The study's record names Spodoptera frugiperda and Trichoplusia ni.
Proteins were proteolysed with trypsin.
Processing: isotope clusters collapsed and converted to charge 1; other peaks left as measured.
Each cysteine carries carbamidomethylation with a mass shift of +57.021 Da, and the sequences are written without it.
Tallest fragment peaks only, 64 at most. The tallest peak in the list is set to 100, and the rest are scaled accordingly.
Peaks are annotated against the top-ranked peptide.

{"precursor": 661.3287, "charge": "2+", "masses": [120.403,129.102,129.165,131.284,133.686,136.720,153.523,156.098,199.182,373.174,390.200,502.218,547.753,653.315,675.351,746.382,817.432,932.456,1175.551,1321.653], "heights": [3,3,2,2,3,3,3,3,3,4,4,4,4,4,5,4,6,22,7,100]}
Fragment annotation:
129.102,y1-H2O
373.174,y3-NH3
390.200,y3
675.351,b5
746.382,b6
817.432,b7
932.456,b8
1175.551,b10
1321.653,precursor
Proposed sequence: RQYLNAADQDK
Confidence: 0.99
Modified residues: none; Molecular formula: C55H88N18O20; Error: +0.5 ppm; Matched intensity: 82%; Protein match: High mobility group protein 20A (LOC113499039, A0A7E5W3G0); Position in protein: 126-136; Measured neutral mass: 1320.643 Da; Order not fixed by the main ion series: R1-N5, Q9-D10